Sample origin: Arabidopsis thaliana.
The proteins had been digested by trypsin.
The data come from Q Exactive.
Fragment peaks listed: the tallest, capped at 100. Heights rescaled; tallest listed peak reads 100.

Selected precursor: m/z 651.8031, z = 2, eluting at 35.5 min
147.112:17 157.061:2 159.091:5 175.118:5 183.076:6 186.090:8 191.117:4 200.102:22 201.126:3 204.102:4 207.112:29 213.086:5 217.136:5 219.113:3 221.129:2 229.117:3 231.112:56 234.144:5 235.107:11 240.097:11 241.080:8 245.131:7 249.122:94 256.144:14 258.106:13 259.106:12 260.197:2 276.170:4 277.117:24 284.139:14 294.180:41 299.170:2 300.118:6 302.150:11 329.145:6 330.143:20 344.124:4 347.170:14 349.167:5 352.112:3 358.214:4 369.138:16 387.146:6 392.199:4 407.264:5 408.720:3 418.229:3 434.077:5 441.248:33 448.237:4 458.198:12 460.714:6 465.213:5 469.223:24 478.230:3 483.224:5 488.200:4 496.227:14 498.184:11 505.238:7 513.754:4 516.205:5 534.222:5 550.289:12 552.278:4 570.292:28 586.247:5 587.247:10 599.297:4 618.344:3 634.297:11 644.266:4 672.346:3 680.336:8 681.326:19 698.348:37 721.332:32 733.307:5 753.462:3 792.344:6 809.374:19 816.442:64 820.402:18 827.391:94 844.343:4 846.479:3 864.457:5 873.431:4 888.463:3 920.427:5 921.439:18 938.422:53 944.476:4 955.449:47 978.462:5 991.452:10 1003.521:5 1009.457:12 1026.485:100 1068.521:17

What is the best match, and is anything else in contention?
EFAQEQEFFK
Confidence in the match: very high, 99%

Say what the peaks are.
147.112,y1
294.180,y2
441.248,y3
570.292,y4
698.348,y5
827.391,y6
955.449,y7
478.230,y7(2+)
1026.485,y8
277.117,b2
733.307,b6
276.170,y2-18
552.278,y4-18
680.336,y5-18
681.326,y5-17
809.374,y6-18
938.422,y7-17
469.223,y7-18(2+)
1009.457,y8-17
505.238,y8-17(2+)
259.106,b2-18
330.143,b3-18
458.198,b4-18
587.247,b5-18
844.343,b7-18
249.122,a2
191.117,int FA-28
200.102,int AQ
219.113,int FA
240.097,int QE-18
258.106,int QE
329.145,int AQE
347.170,int FAQ
369.138,int EQE-18
387.146,int EQE
Probably mixed in: SFFTVSGEVDSK [z=2] - y2 234.144, b2 235.107, y4 448.237, b4 483.224, y6 634.297, y7 721.332, y8 820.402, y10 1068.521